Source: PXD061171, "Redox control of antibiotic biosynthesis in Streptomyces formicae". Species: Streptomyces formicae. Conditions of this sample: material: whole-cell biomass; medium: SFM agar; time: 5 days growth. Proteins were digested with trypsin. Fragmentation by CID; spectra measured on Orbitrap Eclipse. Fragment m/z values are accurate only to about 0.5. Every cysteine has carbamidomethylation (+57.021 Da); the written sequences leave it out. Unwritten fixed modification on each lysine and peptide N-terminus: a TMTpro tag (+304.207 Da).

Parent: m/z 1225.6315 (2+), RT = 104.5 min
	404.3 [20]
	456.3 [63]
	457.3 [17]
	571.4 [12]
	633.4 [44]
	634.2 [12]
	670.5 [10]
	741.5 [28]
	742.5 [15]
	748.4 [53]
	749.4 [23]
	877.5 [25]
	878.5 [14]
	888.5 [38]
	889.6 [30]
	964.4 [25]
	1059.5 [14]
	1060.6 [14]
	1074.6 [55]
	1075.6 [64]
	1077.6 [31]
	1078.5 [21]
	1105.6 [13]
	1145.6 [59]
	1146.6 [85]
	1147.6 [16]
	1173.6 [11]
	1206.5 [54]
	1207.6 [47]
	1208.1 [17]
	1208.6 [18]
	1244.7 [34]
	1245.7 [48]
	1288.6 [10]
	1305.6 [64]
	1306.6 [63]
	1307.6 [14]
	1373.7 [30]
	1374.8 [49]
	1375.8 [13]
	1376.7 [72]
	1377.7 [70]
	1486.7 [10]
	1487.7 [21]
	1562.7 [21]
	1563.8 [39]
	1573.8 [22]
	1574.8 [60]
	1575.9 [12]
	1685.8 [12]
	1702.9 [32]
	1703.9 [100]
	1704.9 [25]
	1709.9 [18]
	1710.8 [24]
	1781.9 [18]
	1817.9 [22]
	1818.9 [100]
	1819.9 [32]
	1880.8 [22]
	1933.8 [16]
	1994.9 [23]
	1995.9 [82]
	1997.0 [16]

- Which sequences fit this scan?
  - VNDDESLEVAWFAVDALPR (99%)

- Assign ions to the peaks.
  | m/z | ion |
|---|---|
| 1376.7 | b10 |
| 1377.7 | b10 M+1 |
| 1305.6 | b9 |
| 1306.6 | b9 M+1 |
| 456.3 | y4 |
| 1145.6 | y10 |
| 1074.6 | y9 |
| 1206.5 | b8 |
| 748.4 | b4 |
| 1207.6 | b8 M+1 |
| 633.4 | b3 |
| 888.5 | y8 |
| 1244.7 | y11 |
| 1702.9 | y15 |
| 1077.6 | b7 |
| 1373.7 | y12 |
| 741.5 | y7 |
| 964.4 | b6 |
| 877.5 | b5 |
| 1994.9 | b15 |
| 749.4 | b4 M+1 |
| 1817.9 | y16 |
| 1573.8 | y14 |
| 1078.5 | b7 M+1 |
| 1562.7 | b11 |
| 404.3 | b1 |
| 1709.9 | b12 |
| 457.3 | y4 M+1 |
| 742.5 | y7 M+1 |
| 1059.5 | b7-H2O |
| 878.5 | b5 M+1 |
| 1685.8 | y15-NH3 |
| 571.4 | y5 |
| 634.2 | b3 M+1 |
| 1486.7 | y13 |
| 1288.6 | b9-NH3 |
| 670.5 | y6 |